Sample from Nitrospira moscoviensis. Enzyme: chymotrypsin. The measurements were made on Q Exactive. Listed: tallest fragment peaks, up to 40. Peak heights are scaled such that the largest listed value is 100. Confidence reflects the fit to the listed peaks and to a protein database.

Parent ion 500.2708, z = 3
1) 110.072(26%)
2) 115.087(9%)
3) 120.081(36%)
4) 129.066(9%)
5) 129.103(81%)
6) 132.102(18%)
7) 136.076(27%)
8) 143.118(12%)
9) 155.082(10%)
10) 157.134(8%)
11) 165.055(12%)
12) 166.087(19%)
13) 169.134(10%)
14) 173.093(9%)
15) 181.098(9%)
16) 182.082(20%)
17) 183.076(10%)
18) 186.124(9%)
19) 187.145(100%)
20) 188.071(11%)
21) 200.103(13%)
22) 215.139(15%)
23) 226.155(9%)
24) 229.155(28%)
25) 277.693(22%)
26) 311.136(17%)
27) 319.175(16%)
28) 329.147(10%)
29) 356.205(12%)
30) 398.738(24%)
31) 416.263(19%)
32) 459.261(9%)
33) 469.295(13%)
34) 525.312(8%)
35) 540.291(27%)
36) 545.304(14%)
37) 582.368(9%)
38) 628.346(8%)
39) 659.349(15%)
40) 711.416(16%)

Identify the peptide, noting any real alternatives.
AQRLLEENEQRL [secure]

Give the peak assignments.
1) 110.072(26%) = ?
2) 115.087(9%) = ?
3) 120.081(36%) = ?
4) 129.066(9%) = ?
5) 129.103(81%) = ?
6) 132.102(18%) = y1
7) 136.076(27%) = ?
8) 143.118(12%) = ?
9) 155.082(10%) = ?
10) 157.134(8%) = ?
11) 165.055(12%) = ?
12) 166.087(19%) = ?
13) 169.134(10%) = ?
14) 173.093(9%) = ?
15) 181.098(9%) = ?
16) 182.082(20%) = ?
17) 183.076(10%) = b2-NH3
18) 186.124(9%) = ?
19) 187.145(100%) = ?
20) 188.071(11%) = ?
21) 200.103(13%) = b2
22) 215.139(15%) = ?
23) 226.155(9%) = ?
24) 229.155(28%) = ?
25) 277.693(22%) = ?
26) 311.136(17%) = ?
27) 319.175(16%) = ?
28) 329.147(10%) = ?
29) 356.205(12%) = b3
30) 398.738(24%) = ?
31) 416.263(19%) = y3
32) 459.261(9%) = ?
33) 469.295(13%) = ?
34) 525.312(8%) = ?
35) 540.291(27%) = ?
36) 545.304(14%) = y4
37) 582.368(9%) = b5
38) 628.346(8%) = ?
39) 659.349(15%) = y5
40) 711.416(16%) = b6